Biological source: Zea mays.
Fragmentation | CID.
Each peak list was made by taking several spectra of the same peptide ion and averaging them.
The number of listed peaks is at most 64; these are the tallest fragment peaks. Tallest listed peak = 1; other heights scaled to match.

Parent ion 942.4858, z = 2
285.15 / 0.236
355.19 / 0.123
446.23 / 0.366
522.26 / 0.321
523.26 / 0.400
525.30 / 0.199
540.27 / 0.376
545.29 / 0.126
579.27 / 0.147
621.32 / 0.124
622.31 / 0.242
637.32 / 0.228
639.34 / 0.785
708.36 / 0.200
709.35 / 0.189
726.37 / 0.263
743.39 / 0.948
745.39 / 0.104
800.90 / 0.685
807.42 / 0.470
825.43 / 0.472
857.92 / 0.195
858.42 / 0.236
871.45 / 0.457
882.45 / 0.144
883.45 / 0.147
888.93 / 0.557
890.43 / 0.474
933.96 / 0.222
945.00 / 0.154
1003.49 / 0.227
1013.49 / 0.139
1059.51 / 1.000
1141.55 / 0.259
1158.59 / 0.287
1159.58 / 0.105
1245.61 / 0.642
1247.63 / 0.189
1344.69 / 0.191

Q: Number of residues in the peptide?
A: 19 amino acid residues.

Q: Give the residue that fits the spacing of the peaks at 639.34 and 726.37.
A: The match is serine (S): gap 87.03, residue mass 87.03.

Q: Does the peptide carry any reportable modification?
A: No modification to report.

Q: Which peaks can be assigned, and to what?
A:
446.23 → y4
545.29 → y5
743.39 → y7
871.45 → y8
1059.51 → y10
1158.59 → y11
1245.61 → y12
1344.69 → y13
708.36 → y14 2+
285.15 → b3
540.27 → b6
639.34 → b7
726.37 → b8
825.43 → b9
882.45 → b10
1013.49 → b11
1141.55 → b12
522.26 → b6-H2O
621.32 → b7-H2O
622.31 → b7-NH3
709.35 → b8-NH3
807.42 → b9-H2O
933.96 → prec-NH3 2+
355.19 → int(PSAV)
883.45 → b10 iso1
1159.58 → y11 iso1

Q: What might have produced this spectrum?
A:
  AVNPSAVSVGMQPTVSSPR	99%

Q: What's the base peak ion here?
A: Peak at m/z 1059.51, assigned y10: the last 10 residues (GMQPTVSSPR), charge 1+.

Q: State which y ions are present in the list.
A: y4, y5, y7, y8, y10, y11, y12, y13 and y14.

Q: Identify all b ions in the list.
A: b3, b6, b7, b8, b9, b10, b11 and b12.

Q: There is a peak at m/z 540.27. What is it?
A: mz=540.27; ion=b6; description=the first 6 residues (AVNPSA), charge 1+